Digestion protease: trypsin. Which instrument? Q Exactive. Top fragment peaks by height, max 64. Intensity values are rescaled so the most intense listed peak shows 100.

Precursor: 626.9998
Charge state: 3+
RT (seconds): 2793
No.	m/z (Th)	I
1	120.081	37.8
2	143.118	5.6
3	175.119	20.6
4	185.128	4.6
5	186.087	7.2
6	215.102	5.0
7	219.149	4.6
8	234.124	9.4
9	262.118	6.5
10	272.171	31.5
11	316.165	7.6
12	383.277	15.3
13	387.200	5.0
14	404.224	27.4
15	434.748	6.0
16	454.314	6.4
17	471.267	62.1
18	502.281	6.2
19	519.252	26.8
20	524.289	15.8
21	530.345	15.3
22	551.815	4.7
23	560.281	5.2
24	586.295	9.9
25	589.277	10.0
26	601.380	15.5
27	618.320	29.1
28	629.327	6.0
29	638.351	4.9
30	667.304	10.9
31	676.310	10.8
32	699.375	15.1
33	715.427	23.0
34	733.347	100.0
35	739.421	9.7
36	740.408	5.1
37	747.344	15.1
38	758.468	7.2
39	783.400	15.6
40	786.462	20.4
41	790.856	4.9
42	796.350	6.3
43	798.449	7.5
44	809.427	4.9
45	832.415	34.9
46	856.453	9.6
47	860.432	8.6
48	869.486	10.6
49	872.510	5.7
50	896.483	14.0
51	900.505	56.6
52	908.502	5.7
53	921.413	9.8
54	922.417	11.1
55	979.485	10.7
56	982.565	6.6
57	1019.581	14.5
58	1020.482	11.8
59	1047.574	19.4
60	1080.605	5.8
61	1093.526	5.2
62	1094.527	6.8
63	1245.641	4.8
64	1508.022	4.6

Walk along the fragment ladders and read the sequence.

At charge 3+, a precursor m/z of 626.9998 gives a neutral mass of 1877.978 Da.

The y-ion series, read from the C-terminus, with a start of 19.018 (water plus a proton):
y1 175.119: +156.101 = R
y? 404.224: +229.105 = perhaps Q + T (order unknown)
y? 519.252: +115.028 = D
y? 618.320: +99.068 = V
y? 733.347: +115.027 = D
y? 832.415: +99.068 = V
y? 979.485: +147.070 = F
y? 1093.526: +114.041 = N
From the last y ion up to MH+: 785.46 = an open gap

From the N-terminus, the b series, with one proton (1.007) as its origin:
b? 383.277: +382.270 = an open gap
b? 530.345: +147.068 = F
b? 601.380: +71.035 = A
b? 715.427: +114.047 = N
b? 786.462: +71.035 = A
b? 900.505: +114.043 = N
b? 1047.574: +147.069 = F

What the steps support is {382.270}FANANFVDVD{229.105}R; they leave the rest open.

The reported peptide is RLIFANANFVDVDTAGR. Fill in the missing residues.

382.270 Da is RLI, whose residues add up to 382.269.
229.105 Da is TAG, whose residues add up to 229.106.
Whole peptide: calculated 1877.975 Da, measured 1877.978.

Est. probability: 0.99
Peak annotations:
y_1	175.12
y_4	404.22
y_5	519.25
y_6	618.32
y_7	733.35
y_8	832.42
y_9	979.49
y_10	1093.53
b_3	383.28
b_4	530.35
b_5	601.38
b_6	715.43
b_7	786.46
b_8	900.51
b_9	1047.57
b_9^2	524.29
y_4-NH3	387.20
a_7	758.47
a_8	872.51
a_9	1019.58
int. AN	186.09
int. VD	215.10
int. NF-CO	234.12
int. NF	262.12
immonium F	120.08
y_10 isotope	1094.53